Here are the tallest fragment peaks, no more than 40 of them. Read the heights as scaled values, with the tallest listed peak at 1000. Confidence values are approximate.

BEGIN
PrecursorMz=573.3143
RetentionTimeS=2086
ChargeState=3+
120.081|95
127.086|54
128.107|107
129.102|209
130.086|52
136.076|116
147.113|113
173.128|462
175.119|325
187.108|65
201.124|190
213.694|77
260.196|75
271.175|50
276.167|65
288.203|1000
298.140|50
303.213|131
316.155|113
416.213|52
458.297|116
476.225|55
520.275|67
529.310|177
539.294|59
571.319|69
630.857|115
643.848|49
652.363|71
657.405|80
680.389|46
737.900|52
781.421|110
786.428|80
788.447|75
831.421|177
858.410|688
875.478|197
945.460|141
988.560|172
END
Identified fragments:
| m/z | ion |
|---|---|
| 173.13 | a2 |
| 175.12 | y1 |
| 875.48 | y7 |
| 201.12 | b2 |
| 529.31 | y4 |
| 988.56 | y8 |
| 303.21 | y2 |
| 316.16 | b3 |
| 657.41 | y5 |
| 788.45 | y6 |
| 652.36 | y11^2 |
| 298.14 | b3-H2O |
| 643.85 | b12^2 |
Ranked matches: {"LSDVSGK[Carbamyl]LSMKPEKR": "medium", "[Carbamyl]-LSDVSGKLSMKPEKR": "very low"}
The site of the modification is ambiguous.
Observed mass: 1716.921 Da

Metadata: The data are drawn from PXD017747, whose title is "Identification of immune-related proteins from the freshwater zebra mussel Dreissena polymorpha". The sample was obtained from Dreissena polymorpha. Digestion: trypsin. The instrument was Q Exactive HF.